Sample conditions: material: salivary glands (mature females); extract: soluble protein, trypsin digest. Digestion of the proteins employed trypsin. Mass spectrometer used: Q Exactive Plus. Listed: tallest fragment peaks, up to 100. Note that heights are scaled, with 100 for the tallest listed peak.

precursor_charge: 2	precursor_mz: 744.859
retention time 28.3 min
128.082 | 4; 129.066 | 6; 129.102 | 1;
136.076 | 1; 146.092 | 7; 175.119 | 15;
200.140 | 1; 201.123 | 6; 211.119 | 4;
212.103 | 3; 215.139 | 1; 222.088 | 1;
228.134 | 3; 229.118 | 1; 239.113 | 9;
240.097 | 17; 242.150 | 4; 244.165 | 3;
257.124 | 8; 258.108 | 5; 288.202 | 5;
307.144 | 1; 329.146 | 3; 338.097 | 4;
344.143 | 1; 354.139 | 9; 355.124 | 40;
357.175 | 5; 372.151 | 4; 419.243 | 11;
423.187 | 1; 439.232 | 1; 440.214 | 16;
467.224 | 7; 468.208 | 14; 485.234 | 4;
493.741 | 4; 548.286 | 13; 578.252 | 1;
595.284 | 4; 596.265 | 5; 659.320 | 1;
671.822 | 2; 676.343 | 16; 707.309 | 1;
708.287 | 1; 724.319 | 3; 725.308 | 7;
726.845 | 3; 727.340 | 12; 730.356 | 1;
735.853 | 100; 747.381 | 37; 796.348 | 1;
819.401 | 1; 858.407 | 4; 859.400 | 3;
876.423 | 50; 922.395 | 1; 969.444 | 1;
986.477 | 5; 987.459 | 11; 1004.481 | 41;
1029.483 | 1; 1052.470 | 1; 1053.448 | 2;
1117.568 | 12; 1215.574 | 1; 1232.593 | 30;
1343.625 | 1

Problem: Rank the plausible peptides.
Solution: QQDLQEAQEMIR (high)

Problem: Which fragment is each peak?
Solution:
  175.119 y1
  201.123 int(DL-CO)
  229.118 int(DL)
  239.113 b2-H2O
  240.097 b2-NH3
  242.150 int(LQ)
  257.124 b2
  258.108 int(QE)
  288.202 y2
  329.146 int(QEA)
  354.139 b3-H2O
  355.124 b3-NH3
  357.175 int(QDL)
  372.151 b3
  419.243 y3
  467.224 b4-H2O
  468.208 b4-NH3
  485.234 b4
  493.741 y8-H2O²⁺
  548.286 y4
  595.284 b5-H2O
  596.265 b5-NH3
  659.320 y5-NH3
  671.822 y11-H2O²⁺
  676.343 y5
  724.319 b6-H2O
  725.308 b6-NH3
  730.356 y6-NH3
  735.853 parent-H2O²⁺
  747.381 y6
  796.348 b7-NH3
  858.407 y7-H2O
  859.400 y7-NH3
  876.423 y7
  986.477 y8-H2O
  987.459 y8-NH3
  1004.481 y8
  1052.470 b9-H2O
  1053.448 b9-NH3
  1117.568 y9
  1215.574 y10-NH3
  1232.593 y10
  1343.625 y11-NH3

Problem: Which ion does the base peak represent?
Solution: The ion observed at m/z 735.853 is parent-H2O²⁺. It represents the whole peptide after loss of water.

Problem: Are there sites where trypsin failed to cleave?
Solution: Zero.

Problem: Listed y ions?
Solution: y1, y2, y3, y4, y5, y6, y7, y8, y9 and y10.

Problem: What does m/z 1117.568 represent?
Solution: The ion observed at m/z 1117.568 is y9. It represents the last 9 residues (LQEAQEMIR), charge 1+.